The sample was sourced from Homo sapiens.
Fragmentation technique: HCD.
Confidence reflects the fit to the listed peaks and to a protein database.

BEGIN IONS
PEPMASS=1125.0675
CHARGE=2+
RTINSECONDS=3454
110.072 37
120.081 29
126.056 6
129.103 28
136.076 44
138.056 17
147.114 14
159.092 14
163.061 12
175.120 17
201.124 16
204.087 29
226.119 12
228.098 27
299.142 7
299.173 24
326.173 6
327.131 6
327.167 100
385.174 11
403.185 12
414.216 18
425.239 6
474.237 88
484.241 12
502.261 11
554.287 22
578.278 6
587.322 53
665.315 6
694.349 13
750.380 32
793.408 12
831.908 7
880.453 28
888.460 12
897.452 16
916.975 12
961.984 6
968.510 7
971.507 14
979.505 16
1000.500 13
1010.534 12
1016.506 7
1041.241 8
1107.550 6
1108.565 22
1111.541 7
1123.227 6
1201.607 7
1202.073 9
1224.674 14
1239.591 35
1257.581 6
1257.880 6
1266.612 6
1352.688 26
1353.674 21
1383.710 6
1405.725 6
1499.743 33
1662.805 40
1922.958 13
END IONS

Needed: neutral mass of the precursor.
2248.120 Da, obtained as 2 × (m/z − 1.00728).

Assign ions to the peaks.
y(1) +K (147.114) | y(5) (578.278) | y(6) +S (665.315) | y(7) +K (793.408) | y(9) +VS (979.505) | y(10) +E (1108.565) | y(11) +M (1239.591) | y(12) +I (1352.688) | y(13) +F (1499.743) | y(14) +Y (1662.805) | y(14)^2 (831.908) | y(15)^2 +I (888.460) | y(16) +F (1922.958) | y(16)^2 (961.984) | b(2) +(ac)-AN (228.098) | b(3) +V (327.167) | b(4) +F (474.237) | b(5) +I (587.322) | b(6) +Y (750.380) | b(7) +F (897.452) | b(8) +I (1010.534) | y(1)-H2O (129.103) | a(3) (299.173) | immonium F (120.081) | immonium Y (136.076)

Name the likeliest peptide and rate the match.
* (ac)-ANVFIYFIMEVSKSSSQEK	99%

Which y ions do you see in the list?
y1, y5, y6, y7, y9, y10, y11, y12, y13, y14, y15 and y16.

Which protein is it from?
N-acetyllactosaminide beta-1,3-N-acetylglucosaminyltransferase 2 (B3GNT2, Q9NY97), residues 17 to 35.

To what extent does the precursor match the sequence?
Calculation gives m/z 1125.0616, hence an error of +5.3 ppm.

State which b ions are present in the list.
b2, b3, b4, b5, b6, b7 and b8.